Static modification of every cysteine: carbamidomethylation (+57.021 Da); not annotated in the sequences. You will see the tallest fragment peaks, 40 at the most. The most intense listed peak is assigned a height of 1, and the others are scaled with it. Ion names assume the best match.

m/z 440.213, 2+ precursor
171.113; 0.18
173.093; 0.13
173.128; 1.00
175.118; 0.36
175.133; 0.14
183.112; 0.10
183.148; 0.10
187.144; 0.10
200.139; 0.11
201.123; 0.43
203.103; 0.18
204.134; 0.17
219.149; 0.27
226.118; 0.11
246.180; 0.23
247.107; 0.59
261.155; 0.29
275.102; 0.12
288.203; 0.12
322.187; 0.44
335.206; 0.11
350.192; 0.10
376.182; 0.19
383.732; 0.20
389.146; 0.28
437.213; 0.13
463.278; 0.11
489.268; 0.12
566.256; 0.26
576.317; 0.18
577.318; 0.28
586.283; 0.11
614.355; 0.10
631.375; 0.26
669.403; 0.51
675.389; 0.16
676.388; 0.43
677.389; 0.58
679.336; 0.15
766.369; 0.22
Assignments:
173.09 a2
175.12 y1
322.19 y2
437.21 y3
566.26 y4
679.34 y5
Candidates: {"EALEDFR": "50%", "EAIEDFR": "50%"}
Leucine and isoleucine cannot be told apart here.
Measured neutral mass: 878.411 Da

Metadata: Organism: Nicotiana benthamiana. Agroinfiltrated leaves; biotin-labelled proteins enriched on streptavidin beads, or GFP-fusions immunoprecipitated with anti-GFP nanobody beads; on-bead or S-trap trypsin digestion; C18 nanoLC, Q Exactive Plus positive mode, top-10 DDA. Recorded for this sample: material: leaf; treatment: biotin labelling; time: 30 min; extract: streptavidin enrichment of biotinylated proteins. The proteins had been digested by trypsin. Peptide fragmentation: HCD.